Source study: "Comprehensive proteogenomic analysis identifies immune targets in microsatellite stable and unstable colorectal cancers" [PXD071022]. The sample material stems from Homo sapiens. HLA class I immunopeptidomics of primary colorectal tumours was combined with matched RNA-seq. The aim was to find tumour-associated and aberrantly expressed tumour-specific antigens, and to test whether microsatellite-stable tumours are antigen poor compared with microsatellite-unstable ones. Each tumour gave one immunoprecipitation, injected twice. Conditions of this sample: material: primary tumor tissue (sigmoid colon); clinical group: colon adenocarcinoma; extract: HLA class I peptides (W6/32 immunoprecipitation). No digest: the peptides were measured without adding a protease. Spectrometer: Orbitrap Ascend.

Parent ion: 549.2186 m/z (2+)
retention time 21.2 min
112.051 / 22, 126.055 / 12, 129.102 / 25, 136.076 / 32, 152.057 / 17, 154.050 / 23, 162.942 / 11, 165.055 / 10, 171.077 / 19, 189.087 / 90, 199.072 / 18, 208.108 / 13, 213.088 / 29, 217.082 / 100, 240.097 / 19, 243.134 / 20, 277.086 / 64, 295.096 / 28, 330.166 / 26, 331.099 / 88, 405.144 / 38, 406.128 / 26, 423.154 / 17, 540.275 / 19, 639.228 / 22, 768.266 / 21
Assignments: [(295.096, "y2 +EM(+15.99)"), (423.154, "y3 +Q"), (639.228, "y5 +SE"), (768.266, "y6 +E"), (217.082, "b2 +SE"), (330.166, "b3 +I"), (277.086, "y2-H2O"), (405.144, "y3-H2O"), (406.128, "y3-NH3"), (199.072, "b2-H2O"), (189.087, "a2"), (243.134, "int. EI")]
Possible identities:
1. SEIESEQEM(+15.99) | 99%
Calculated monoisotopic mass: 1096.4230 Da | Bonds covered: 5 of 8 | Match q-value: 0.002 | Protein match: Butyrophilin subfamily 3 member A2 (BTN3A2, P78410) | Position in protein: 282-290 | Observed mass: 1096.423 Da